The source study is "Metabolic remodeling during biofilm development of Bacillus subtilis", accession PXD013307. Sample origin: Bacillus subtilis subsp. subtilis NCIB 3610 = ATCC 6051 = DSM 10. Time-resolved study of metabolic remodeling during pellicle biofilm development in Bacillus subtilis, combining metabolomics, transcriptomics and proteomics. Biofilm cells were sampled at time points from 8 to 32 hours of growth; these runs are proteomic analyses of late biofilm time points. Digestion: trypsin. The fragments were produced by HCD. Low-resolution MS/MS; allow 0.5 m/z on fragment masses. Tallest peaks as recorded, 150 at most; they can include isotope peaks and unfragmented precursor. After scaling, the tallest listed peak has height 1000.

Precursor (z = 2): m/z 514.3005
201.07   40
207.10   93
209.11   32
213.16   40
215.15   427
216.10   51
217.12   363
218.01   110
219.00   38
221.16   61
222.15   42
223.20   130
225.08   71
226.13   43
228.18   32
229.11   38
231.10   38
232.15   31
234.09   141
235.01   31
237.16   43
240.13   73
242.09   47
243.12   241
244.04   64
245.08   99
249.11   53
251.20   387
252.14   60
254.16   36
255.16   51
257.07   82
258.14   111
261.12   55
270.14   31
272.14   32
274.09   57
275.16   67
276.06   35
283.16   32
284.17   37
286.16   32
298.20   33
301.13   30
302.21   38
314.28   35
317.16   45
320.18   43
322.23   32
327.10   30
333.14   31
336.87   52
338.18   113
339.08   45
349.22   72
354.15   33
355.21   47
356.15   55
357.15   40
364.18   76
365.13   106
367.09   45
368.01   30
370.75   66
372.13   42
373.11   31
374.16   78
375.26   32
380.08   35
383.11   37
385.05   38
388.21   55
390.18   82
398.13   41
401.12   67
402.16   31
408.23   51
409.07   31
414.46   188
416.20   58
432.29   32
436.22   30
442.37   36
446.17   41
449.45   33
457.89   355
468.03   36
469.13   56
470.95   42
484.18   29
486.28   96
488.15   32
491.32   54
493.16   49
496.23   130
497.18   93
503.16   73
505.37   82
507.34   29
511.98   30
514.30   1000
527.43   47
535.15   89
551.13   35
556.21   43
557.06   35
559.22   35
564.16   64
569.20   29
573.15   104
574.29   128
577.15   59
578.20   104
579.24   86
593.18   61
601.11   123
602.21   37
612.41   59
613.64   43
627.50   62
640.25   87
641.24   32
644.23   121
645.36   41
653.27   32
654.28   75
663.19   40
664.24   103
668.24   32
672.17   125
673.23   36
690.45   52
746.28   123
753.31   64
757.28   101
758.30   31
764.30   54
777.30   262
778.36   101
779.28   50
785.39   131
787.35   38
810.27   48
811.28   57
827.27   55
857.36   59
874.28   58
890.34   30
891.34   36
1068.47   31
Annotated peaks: 275.16: y2+ | 388.21: y3+ | 535.15: y4+ | 664.24: y5+ | 777.30: y6+ | 457.89: y7++ | 251.20: b2+ | 364.18: b3+ | 493.16: b4+ | 640.25: b5+ | 753.31: b6+ | 257.07: y2-H2O+ | 223.20: a2+ | 505.37: p-H2O++ | 641.24: b5+ 13C | 778.36: y6+ 13C
Assignment: LHLEFLQK
How sure: 99%
Molecular formula: C49H78N12O12
Theoretical neutral mass: 1026.5862 Da
Explained intensity: 18%
Cleavages seen: 6 of 7
Measured neutral mass: 1026.586 Da